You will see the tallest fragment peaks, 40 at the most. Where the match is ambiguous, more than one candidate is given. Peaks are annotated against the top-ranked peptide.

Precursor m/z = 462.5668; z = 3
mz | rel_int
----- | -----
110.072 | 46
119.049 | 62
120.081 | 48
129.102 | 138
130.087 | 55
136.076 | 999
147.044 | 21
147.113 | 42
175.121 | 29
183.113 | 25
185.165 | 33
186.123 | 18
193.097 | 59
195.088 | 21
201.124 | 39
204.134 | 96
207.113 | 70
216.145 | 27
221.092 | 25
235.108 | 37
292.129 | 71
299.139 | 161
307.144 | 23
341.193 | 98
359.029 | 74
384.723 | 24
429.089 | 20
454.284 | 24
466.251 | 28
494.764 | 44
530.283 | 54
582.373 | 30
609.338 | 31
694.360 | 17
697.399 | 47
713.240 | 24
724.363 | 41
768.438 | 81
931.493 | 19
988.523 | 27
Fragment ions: {"Imm-H": 110.07, "y1-H2O": 129.10, "y1-NH3": 130.09, "Imm-Y": 136.08, "y1": 147.11, "y2-H2O": 186.12, "int GY-CO": 193.10, "int HG": 195.09, "y2": 204.13, "int YA-CO": 207.11, "int GY": 221.09, "int YA": 235.11, "int YAG": 292.13, "a2": 299.14, "y3": 341.19, "y7++": 384.72, "y8++": 466.25, "y9++": 494.76, "y10++": 530.28, "y5": 582.37, "y6": 697.40, "y7": 768.44, "y8": 931.49, "y9": 988.52}
Ranked matches:
* YYAGYADKIHGK (confidence 0.99)
Modifications: none
Elemental formula: C65H92N16O18
Calculated monoisotopic mass: 1384.6776 Da
Error: +0.7 ppm
Bonds covered: 9 of 11
From protein: Aldehyde dehydrogenase mitochondrial (EmuJ_000389100, A0A068Y3K4)
Measured neutral mass: 1384.679 Da

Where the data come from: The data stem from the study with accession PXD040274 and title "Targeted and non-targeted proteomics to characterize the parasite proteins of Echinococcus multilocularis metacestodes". The biological source of the sample is Echinococcus multilocularis. Conditions of this sample: material: metacestode vesicle tissue; method: nanoLC C18, Q Exactive, data-dependent label-free. The enzyme used for digestion was trypsin. Method used for fragmentation: HCD.